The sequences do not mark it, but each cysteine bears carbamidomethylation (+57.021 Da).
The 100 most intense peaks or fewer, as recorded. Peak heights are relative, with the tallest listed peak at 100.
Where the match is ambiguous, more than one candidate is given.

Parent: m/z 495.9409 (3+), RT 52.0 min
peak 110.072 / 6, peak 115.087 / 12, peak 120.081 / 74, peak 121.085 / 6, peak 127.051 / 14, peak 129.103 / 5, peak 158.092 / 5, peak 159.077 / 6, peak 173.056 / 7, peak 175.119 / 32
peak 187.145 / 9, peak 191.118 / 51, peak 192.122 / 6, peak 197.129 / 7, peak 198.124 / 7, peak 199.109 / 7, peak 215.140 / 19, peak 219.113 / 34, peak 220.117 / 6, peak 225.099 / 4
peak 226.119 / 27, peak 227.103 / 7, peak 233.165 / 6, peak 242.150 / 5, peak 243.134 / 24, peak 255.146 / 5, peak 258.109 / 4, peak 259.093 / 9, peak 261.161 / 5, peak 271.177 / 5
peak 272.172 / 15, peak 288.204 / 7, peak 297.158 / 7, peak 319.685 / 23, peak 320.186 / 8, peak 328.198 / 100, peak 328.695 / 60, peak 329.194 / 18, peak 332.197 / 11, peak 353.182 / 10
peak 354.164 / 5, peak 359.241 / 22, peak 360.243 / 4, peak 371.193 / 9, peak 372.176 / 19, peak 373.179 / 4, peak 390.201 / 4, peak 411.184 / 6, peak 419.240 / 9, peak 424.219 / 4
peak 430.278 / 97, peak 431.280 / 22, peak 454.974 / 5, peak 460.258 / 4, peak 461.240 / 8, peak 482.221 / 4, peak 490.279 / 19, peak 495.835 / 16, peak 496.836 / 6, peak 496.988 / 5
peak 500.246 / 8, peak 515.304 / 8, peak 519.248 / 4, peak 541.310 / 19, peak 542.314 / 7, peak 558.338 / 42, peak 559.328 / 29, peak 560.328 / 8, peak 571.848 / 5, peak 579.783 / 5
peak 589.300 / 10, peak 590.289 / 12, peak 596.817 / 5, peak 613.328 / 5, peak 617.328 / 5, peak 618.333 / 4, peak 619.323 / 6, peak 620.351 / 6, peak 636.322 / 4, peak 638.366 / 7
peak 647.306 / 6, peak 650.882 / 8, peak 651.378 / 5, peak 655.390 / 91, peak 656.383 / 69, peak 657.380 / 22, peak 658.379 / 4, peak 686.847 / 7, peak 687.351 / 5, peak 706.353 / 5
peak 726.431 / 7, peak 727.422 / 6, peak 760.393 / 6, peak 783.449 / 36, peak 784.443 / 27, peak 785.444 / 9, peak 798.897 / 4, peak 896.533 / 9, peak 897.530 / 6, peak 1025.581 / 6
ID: AFLEQ[Deamidated]IGAPQAALR, probability 95%
Calculated monoisotopic mass: 1484.7987 Da
Source protein: tRNA wybutosine-synthesizing protein 4 (LCMT2, O60294)
Organism: Homo sapiens
Measured neutral mass: 1484.801 Da
Fragment assignments:
y1 +R	175.12
y2 +L	288.20
y3 +A	359.24
y4 +A	430.28
y5 +Q	558.34
y6 +P	655.39
y6++	328.20
y7 +A	726.43
y8 +G	783.45
y9 +I	896.53
y10 +Q[Deamidated]	1025.58
b2 +AF	219.11
b3 +L	332.20
b4 +E	461.24
b5 +Q[Deamidated]	590.29
b7 +IG	760.39
y1-NH3	158.09
y2-NH3	271.18
y5-NH3	541.31
y6-NH3	638.37
y6-NH3++	319.69
a2	191.12
internal PQ-CO	198.12
internal LE-CO	215.14
internal PQ	226.12
internal FL-CO	233.17
internal IGA	242.15
internal LE	243.13
internal EQ[Deamidated]	259.09
internal FL	261.16
internal APQ	297.16
internal LEQ[Deamidated]-H2O	354.16
internal Q[Deamidated]IGA	371.19
internal LEQ[Deamidated]	372.18
internal FLE	390.20
internal FLEQ[Deamidated]	519.25
imm. F	120.08
imm. F isotope	121.09
a2 isotope	192.12
b2 isotope	220.12
y6-NH3++ isotope	320.19
y3 isotope	360.24
internal LEQ[Deamidated] isotope	373.18
y4 isotope	431.28
y5-NH3 isotope	542.31
y9 isotope	897.53

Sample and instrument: Material from Homo sapiens was analysed. The sample was digested using trypsin. Spectra were acquired by HCD fragmentation.